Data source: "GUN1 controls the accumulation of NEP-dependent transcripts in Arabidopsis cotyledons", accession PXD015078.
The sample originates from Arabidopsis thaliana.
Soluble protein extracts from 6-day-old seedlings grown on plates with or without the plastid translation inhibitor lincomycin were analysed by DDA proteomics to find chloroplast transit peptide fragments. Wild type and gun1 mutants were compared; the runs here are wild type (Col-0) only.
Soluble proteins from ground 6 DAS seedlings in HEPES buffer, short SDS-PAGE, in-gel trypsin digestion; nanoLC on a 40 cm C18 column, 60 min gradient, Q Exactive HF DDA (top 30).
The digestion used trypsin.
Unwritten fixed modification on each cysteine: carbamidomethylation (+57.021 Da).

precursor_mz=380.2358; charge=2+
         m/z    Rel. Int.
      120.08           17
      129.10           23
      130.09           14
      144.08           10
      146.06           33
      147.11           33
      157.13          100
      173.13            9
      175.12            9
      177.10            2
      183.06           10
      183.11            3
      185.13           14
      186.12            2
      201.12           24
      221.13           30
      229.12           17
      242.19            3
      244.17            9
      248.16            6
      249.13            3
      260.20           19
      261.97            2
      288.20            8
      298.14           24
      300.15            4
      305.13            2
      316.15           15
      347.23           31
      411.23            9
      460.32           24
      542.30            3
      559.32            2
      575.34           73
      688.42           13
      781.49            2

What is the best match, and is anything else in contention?
ALDISLK
Confidence: 99%

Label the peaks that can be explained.
y(1)-H2O at 129.10, y(1)-NH3 at 130.09, y(1) at 147.11, a(2) at 157.13, IS-CO internal at 173.13, IS-H2O internal at 183.11, b(2) at 185.13, IS internal at 201.12, LD internal at 229.12, y(2)-H2O at 242.19, y(2) at 260.20, DIS-H2O internal at 298.14, b(3) at 300.15, DIS internal at 316.15, y(3) at 347.23, y(4) at 460.32, y(5) at 575.34, y(6) at 688.42

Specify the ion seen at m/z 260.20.
It is y(2) at m/z 260.20: the last 2 residues (LK), charge 1+.

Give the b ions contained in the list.
b2 and b3.

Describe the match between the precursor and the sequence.
Compared with the calculated m/z (380.2342), the error amounts to +4.3 ppm.

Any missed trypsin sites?
Zero.